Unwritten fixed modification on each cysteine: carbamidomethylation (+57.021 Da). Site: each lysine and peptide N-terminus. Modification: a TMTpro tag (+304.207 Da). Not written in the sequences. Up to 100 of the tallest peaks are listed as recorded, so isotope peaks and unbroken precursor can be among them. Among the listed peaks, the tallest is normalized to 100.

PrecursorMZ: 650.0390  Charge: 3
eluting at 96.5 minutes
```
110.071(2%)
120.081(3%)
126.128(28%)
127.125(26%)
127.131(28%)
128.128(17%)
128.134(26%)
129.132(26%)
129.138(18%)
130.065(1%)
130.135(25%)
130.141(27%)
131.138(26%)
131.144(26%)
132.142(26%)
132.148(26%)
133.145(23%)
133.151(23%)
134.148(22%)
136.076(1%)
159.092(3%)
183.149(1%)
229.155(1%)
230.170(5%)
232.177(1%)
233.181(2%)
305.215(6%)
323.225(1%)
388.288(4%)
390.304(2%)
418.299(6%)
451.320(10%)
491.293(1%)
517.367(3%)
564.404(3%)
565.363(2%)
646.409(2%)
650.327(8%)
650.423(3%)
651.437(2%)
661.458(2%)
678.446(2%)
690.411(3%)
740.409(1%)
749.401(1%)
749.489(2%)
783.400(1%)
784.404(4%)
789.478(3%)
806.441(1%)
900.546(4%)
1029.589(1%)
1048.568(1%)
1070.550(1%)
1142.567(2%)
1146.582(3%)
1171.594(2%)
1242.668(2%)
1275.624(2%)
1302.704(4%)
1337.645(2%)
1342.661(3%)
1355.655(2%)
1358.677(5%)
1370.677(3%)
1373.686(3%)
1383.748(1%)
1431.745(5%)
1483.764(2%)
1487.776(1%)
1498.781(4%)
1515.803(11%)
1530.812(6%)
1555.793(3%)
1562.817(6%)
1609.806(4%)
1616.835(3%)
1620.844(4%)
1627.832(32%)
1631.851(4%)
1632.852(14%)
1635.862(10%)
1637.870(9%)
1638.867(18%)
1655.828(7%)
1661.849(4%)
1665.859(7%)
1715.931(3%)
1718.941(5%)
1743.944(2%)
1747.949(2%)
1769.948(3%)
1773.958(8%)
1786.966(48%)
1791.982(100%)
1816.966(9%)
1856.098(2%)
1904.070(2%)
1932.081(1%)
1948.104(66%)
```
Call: LVECLETVLNK, carrying a sodium ion in place of a proton (+21.982 Da) at an undetermined site
Estimated confidence: tentative, 40%
Measured neutral mass: 1947.095 Da
Annotated peaks: reporter 126.128; reporter 127.125; reporter 127.131; reporter 128.128; reporter 128.134; reporter 129.132; reporter 129.138; reporter 130.135; reporter 130.141; reporter 131.138; reporter 131.144; reporter 132.142; reporter 132.148; reporter 133.145; reporter 133.151; reporter 134.148; intact tag 305.215; a1 390.304; b1 418.299; y1 451.320; b2 517.367; y2 565.363; b3 646.409; y3 678.446; b4 806.441; y6 1029.589; b6 1070.550; b7 1171.594; y8 1302.704; b9 1383.748; y9 1431.745; y10 1530.812; parent 1948.104

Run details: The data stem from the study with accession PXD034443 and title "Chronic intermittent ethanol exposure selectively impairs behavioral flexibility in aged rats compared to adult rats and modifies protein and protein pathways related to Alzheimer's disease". The sample material stems from Rattus norvegicus. Sample details: material: hippocampus; time: young adult (8 weeks old at start); tmt mix: ethanol gavage and water gavage rats; fraction: 12. The protein sample was treated with trypsin for digestion. Recorded on Q Exactive HF.